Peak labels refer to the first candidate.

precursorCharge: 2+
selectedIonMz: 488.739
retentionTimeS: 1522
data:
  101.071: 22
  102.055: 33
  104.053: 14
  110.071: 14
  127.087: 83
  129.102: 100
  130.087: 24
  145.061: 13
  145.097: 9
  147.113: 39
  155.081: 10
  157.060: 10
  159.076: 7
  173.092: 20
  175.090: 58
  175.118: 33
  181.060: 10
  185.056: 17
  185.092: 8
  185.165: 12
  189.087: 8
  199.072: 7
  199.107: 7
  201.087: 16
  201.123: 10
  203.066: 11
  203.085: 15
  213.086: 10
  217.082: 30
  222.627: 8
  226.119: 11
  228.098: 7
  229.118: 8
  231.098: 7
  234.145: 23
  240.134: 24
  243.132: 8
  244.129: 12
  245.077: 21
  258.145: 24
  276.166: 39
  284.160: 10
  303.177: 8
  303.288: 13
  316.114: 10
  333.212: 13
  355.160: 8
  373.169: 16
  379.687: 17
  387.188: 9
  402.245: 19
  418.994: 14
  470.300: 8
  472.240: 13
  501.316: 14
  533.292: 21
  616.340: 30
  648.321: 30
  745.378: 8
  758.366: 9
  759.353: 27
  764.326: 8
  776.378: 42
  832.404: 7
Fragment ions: 175.118 y1, 303.177 y2, 402.245 y3, 501.316 y4, 616.340 y5, 745.378 y6, 832.404 y7, 145.061 b2, 101.071 imm. Q, 102.055 imm. E
Best match: SGSEDVVQR
How sure: 90%
Mods: none; Monoisotopic mass: 975.4621 Da; Cleavages seen: 7 of 8; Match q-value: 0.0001; Protein match: Maestro heat-like repeat-containing protein family member 1 (MROH1, Q8NDA8); Precursor neutral mass: 975.463 Da; Order taken from the database: S1-G2

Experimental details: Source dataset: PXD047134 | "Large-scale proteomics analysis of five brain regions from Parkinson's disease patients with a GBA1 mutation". Sampled organism(s): Homo sapiens. The sample: material: brain tissue; clinical group: control. Digestion protease: trypsin. The fragmentation method was HCD, and the measurements were made on Q Exactive HF.